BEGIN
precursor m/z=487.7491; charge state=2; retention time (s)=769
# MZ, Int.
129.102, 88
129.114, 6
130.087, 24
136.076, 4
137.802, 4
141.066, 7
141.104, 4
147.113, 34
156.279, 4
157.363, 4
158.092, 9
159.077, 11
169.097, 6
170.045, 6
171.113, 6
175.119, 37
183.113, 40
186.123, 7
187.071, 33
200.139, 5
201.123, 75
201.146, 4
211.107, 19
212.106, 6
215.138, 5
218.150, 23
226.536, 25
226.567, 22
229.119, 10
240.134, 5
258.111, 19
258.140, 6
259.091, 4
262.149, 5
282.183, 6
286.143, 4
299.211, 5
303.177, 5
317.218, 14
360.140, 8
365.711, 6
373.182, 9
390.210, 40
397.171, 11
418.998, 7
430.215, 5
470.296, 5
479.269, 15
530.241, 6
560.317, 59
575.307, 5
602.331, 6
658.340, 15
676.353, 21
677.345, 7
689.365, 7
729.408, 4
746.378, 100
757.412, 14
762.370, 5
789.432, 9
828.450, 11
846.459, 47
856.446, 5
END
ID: EVGEAVSQR
Probability: 99%
Error: +0.8 ppm
Matched intensity: 40%
Bonds covered: 6 of 8
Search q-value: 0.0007
Observed mass: 973.484 Da
Interpreted peaks:
129.114: Imm-R
158.092: y1-NH3
175.119: y1
201.123: a2
211.107: b2-H2O
229.119: b2
258.111: internal GEA
286.143: b3
303.177: y2
373.182: y3-NH3
390.210: y3
397.171: b4-H2O
560.317: y5
689.365: y6
746.378: y7
Another precursor seems to contribute: KGITEEVAK (2+, m/z 487.78): y1 147.113, b2 186.123, y2 218.150, y3 317.218, y5 575.307, b6 658.340, y6 676.353, b7 757.412, y7 789.432, b8 828.450, y8 846.459

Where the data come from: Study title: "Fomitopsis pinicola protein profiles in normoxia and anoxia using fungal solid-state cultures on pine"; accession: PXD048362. Sample from Fomitopsis pinicola. Digestion protease: trypsin. Instrument for these spectra: Orbitrap Exploris 480.